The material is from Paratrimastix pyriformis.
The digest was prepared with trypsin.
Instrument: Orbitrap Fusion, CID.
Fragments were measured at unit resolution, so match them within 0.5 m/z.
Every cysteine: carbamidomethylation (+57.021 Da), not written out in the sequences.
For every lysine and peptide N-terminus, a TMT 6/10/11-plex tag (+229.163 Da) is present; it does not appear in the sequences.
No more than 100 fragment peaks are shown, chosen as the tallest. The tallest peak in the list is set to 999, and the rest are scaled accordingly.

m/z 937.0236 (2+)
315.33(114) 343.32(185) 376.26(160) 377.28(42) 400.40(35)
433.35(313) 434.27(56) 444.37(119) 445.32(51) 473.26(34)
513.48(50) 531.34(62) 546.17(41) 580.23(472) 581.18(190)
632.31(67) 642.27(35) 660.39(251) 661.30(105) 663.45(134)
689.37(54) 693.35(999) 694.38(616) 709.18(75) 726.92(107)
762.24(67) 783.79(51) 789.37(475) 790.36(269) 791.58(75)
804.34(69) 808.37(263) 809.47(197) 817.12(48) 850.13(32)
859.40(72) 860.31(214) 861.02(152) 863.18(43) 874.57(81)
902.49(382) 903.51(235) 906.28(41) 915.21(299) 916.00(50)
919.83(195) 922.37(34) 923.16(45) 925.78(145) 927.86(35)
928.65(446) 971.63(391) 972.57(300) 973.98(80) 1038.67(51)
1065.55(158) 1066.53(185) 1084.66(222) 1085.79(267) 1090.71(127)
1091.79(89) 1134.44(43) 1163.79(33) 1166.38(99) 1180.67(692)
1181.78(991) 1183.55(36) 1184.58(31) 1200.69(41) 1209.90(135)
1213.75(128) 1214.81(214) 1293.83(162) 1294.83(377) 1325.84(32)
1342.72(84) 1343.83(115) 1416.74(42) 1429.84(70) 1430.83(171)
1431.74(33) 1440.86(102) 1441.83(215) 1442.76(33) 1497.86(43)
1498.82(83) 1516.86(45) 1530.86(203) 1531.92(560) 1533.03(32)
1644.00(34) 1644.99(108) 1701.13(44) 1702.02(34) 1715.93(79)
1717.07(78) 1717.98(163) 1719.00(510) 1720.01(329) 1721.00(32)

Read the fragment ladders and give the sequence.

Precursor record: m/z 937.0236 | charge 2+ | neutral mass 1872.033 Da.

y series, C-terminal residue first, counted from water plus a proton (19.018):
y1 376.26: +357.24 = K(+229.16)
y2 433.35: +57.09 = G
y3 580.23: +146.88 = F
y4 693.35: +113.12 = L/I
y5 808.37: +115.02 = D
y6 971.63: +163.26 = Y
y7 1084.66: +113.03 = L/I
y8 1213.75: +129.09 = E
y9 1342.72: +128.97 = E
y10 1429.84: +87.12 = S
y11 1530.86: +101.02 = T
From: last y ion; to: whole peptide (MH+); difference: 342.18 = L/I with the terminal +229.16

b-ion ladder, read starting at the N-terminus, from a single proton (1.007):
b1 343.32: +342.31 = L/I with the terminal +229.16
b2 444.37: +101.05 = T
b3 531.34: +86.97 = S
b4 660.39: +129.05 = E
b5 789.37: +128.98 = E
b6 902.49: +113.12 = L/I
b7 1065.55: +163.06 = Y
b8 1180.67: +115.12 = D
b9 1293.83: +113.16 = L/I
b10 1440.86: +147.03 = F
b11 1497.86: +57.00 = G
Last b ion to MH+ minus water: 357.17 = K(+229.16)

Answer: the peptide is ITSEEIYDIFGK, with calculated mass 1872.029 Da. These steps cannot tell L from I.

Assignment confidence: 99%
Annotation: 693.35 y4, 1180.67 b8, 789.37 b5, 580.23 y3, 971.63 y6, 902.49 b6, 433.35 y2, 972.57 y6 iso1, 790.36 b5 iso1, 808.37 y5, 660.39 b4, 903.51 b6 iso1, 1084.66 y7, 1530.86 y11, 581.18 y3 iso1, 343.32 b1, 1066.53 y7-18, 1293.83 b9, 376.26 y1, 1065.55 b7, 1213.75 y8, 444.37 b2, 315.33 a1, 661.30 b4 iso1, 1440.86 b10, 1342.72 y9, 1429.84 y10, 632.31 a4, 531.34 b3, 434.27 y2 iso1, 513.48 b3-18, 1497.86 b11, 377.28 y1 iso1, 642.27 b4-18